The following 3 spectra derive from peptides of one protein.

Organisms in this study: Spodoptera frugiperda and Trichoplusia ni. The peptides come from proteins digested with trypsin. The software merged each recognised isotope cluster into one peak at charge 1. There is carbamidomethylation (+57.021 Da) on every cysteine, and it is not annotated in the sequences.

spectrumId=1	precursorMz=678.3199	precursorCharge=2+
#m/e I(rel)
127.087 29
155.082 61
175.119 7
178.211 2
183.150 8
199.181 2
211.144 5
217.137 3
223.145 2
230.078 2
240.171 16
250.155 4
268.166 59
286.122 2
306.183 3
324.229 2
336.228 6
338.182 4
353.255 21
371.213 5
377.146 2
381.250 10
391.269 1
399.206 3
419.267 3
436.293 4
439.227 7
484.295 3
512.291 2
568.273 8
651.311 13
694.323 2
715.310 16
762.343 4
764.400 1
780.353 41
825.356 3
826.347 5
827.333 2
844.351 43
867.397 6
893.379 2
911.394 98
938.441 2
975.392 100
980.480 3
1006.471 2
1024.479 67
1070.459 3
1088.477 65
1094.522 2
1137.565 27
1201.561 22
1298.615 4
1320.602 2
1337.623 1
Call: GPLLMEM[Oxidation]ETYR
Match confidence: very strong, 99%
Identified fragments: a2 = 127.087 | b2 = 155.082 | y1 = 175.119 | int. PL-CO = 183.150 | int. PL = 211.144 | a3 = 240.171 | b3-H2O = 250.155 | b3 = 268.166 | int. PLL = 324.229 | y2 = 338.182 | a4 = 353.255 | b4 = 381.250 | y3 = 439.227 | a5 = 484.295 | b5 = 512.291 | y4 = 568.273 | y5-CH4SO = 651.311 | y5 = 715.310 | y6-CH4SO = 780.353 | y6-H2O = 826.347 | y6 = 844.351 | y7-CH4SO = 911.394 | y7 = 975.392 | y8-CH4SO = 1024.479 | y8-H2O = 1070.459 | y8 = 1088.477 | y9-CH4SO = 1137.565 | y9 = 1201.561 | y10 = 1298.615

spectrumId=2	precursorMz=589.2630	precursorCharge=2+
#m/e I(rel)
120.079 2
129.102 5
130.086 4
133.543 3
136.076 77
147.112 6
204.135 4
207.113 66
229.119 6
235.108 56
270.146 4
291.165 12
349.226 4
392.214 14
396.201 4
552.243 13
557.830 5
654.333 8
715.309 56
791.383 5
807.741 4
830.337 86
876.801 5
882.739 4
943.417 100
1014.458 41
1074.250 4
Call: YAIDYCTSGK
Match confidence: very strong, 99%
Identified fragments: y1-H2O = 129.102 | y1-NH3 = 130.086 | imm(Y) = 136.076 | y1 = 147.112 | y2 = 204.135 | a2 = 207.113 | int. ID = 229.119 | b2 = 235.108 | y3 = 291.165 | y4 = 392.214 | y5 = 552.243 | y6 = 715.309 | y7 = 830.337 | y8 = 943.417 | y9 = 1014.458

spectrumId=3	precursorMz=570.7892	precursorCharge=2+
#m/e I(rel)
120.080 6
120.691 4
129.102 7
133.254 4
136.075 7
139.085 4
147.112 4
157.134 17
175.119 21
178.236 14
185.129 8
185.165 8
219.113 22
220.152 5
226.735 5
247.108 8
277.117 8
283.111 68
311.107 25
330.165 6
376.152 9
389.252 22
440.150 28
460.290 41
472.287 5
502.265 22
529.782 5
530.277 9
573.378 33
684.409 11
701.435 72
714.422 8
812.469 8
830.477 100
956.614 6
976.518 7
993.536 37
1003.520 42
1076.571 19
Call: M[Oxidation]YEQLATLR
Match confidence: very strong, 99%
Identified fragments: imm(Y) = 136.075 | int. LA-CO = 157.134 | y1 = 175.119 | int. LA = 185.129 | b2-CH4SO = 247.108 | a2 = 283.111 | b2 = 311.107 | b3-CH4SO = 376.152 | y3 = 389.252 | b3 = 440.150 | y4 = 460.290 | y5 = 573.378 | y6-NH3 = 684.409 | y6 = 701.435 | y7-H2O = 812.469 | y7 = 830.477 | y8-NH3 = 976.518 | y8 = 993.536

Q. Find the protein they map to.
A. Pyruvate dehydrogenase E1 component subunit alpha (LOC113499844, A0A7E5W6S4, Trichoplusia ni).

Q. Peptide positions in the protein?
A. MYEQLATLR (68-76), YAIDYCTSGK (272-281), GPLLMEMETYR (282-292).

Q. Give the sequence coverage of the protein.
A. The sequence coverage is 30 of 401 residues, equal to 7%.